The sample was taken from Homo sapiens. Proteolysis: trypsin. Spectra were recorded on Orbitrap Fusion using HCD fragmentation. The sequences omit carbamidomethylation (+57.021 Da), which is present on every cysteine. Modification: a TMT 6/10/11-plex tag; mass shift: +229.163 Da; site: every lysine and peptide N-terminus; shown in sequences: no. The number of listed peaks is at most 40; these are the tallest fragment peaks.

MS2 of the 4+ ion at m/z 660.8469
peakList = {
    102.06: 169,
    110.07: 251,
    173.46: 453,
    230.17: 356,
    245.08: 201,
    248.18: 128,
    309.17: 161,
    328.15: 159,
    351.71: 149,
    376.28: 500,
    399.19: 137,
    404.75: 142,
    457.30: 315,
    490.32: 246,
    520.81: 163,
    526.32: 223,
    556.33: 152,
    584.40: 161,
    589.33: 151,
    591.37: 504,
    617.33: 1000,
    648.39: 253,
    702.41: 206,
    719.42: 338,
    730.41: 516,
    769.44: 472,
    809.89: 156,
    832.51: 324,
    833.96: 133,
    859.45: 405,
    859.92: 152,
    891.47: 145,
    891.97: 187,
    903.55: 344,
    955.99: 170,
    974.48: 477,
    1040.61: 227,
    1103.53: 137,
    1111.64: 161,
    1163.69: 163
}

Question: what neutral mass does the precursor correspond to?
Take the m/z, subtract 1.00728, multiply what remains by 4, and you get 2639.358 Da.

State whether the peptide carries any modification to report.
No, none to report.

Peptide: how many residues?
20 amino acid residues.

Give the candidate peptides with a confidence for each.
LNCIEDEGGQALAHALQTNK
How sure: 90%

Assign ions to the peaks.
376.28 is y1; 490.32 is y2; 591.37 is y3; 719.42 is y4; 832.51 is y5; 903.55 is y6; 1040.61 is y7; 520.81 is y7++; 1111.64 is y8; 556.33 is y8++; 648.39 is y10++; 769.44 is y13++; 833.96 is y14++; 891.47 is y15++; 955.99 is y16++; 457.30 is b2; 617.33 is b3; 730.41 is b4; 859.45 is b5; 974.48 is b6; 1103.53 is b7; 589.33 is a3; 702.41 is a4; 245.08 is int(ED); 102.06 is immonium E; 110.07 is immonium H; 230.17 is cleaved tag; 891.97 is y15++ isotope